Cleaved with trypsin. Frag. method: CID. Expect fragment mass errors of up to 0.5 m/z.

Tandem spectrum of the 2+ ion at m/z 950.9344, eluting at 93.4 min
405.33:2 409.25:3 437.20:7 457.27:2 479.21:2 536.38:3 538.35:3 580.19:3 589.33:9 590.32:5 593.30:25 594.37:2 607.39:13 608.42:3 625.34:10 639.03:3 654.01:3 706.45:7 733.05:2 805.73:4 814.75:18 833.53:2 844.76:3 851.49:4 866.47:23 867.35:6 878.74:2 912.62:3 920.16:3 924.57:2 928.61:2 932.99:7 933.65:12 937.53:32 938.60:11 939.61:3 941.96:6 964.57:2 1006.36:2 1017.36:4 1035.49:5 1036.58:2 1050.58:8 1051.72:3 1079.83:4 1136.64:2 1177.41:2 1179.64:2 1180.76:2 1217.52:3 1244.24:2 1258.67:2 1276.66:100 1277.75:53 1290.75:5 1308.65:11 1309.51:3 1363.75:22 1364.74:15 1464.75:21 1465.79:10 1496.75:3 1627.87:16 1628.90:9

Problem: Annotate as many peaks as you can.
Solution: 405.33 is y3, 409.25 is a3, 437.20 is b3, 536.38 is y4, 538.35 is b4, 593.30 is y5, 594.37 is y5+i, 607.39 is b5-18, 608.42 is b5-18+i, 625.34 is b5, 639.03 is y11(2+), 706.45 is y6, 814.75 is y14(2+), 833.53 is b7-18, 851.49 is b7, 866.47 is y7, 867.35 is y7+i, 937.53 is y8, 938.60 is y8+i, 941.96 is prec-18(2+), 964.57 is b8, 1035.49 is b9, 1036.58 is b9+i, 1050.58 is y9, 1051.72 is y9+i, 1179.64 is y10, 1258.67 is y11-18, 1276.66 is y11, 1277.75 is y11+i, 1290.75 is b11-18, 1308.65 is b11, 1309.51 is b11+i, 1363.75 is y12, 1364.74 is y12+i, 1464.75 is y13, 1465.79 is y13+i, 1496.75 is b13, 1627.87 is y14, 1628.90 is y14+i

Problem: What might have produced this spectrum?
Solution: {"C[Carbamidomethyl]IYTSPEIAC[Carbamidomethyl]IGMTER": 0.99}